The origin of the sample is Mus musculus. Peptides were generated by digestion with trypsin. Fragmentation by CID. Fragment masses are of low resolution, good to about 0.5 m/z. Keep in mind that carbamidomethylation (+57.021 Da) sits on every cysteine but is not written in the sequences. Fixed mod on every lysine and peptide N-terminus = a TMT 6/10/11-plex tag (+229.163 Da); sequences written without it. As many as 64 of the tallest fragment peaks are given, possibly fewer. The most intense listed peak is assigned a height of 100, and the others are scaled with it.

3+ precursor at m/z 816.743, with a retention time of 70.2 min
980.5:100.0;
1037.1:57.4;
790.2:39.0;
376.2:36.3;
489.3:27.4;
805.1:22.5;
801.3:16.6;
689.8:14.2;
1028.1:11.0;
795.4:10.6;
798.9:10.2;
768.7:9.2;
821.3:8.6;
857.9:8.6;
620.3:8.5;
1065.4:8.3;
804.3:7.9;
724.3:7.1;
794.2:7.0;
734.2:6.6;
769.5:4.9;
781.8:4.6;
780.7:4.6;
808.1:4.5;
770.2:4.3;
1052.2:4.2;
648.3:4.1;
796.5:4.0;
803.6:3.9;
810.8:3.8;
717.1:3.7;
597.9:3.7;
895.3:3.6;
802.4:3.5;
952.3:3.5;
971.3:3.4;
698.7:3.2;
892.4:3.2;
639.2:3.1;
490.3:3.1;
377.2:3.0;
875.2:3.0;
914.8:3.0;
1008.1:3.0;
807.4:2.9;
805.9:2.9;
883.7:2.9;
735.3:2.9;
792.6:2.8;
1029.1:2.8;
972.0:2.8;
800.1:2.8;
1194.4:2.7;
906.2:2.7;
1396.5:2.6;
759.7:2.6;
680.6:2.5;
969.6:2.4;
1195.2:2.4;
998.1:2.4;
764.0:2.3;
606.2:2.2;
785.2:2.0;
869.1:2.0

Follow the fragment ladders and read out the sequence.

Precursor m/z 816.743, charge 3+, neutral mass 2447.207 Da.

From the C-terminus, the y series, with water plus one proton (19.018) as its origin:
y1 376.2: +357.2 = K(+229.16)
y2 489.3: +113.1 = L/I
y3 620.3: +131.0 = M
y4 734.2: +113.9 = N
y5 821.3: +87.1 = S
y6 892.4: +71.1 = A
Subtracting the last y ion from MH+: 1555.8 = a stretch of undetermined residues

We read the b series from the N-terminus, starting from a proton (1.007):
b ion 606.2: +605.2 = a stretch of undetermined residues
b ion 895.3: +289.1 = a gap that may be C(+57.02) + E (this step gives no order)
b ion 952.3: +57.0 = G
b ion 1065.4: +113.1 = L/I
b ion 1194.4: +129.0 = E
b ion 1396.5: +202.1 = a gap that may be A + M, or D + S, or T + T (this step gives no order)

Given the precursor mass, the b ion at 1396.5 and the y ion at 892.4 break bonds that are 160.3 apart: C(+57.02)

From these steps alone: {605.2}{289.1}GLE{202.1}CASNMLK. Any L could be I.

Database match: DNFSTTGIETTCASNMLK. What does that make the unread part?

605.2 = (tmt)-DNF (calculated 605.301)
289.1 = STT (calculated 289.127)
202.1 = TT (calculated 202.095)
Calculated mass 2447.208 Da; observed 2447.207 Da.

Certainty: 99%
What each peak is: y1 376.2, y1 isotope 377.2, y2 489.3, y2 isotope 490.3, b3 606.2, y3 620.3, b10-H2O^2 639.2, b10^2 648.3, b11-H2O^2 689.8, b11^2 698.7, y4 734.2, y4 isotope 735.3, y12-NH3^2 or y12-H2O^2 768.7, y5 821.3, b14^2 857.9, y6 892.4, b6 895.3, b15^2 914.8, b7 952.3, b16-H2O^2 971.3, b16^2 980.5, b17-H2O^2 1028.1, b17^2 1037.1, b8 1065.4, b9 1194.4, b9 isotope 1195.2, b11 1396.5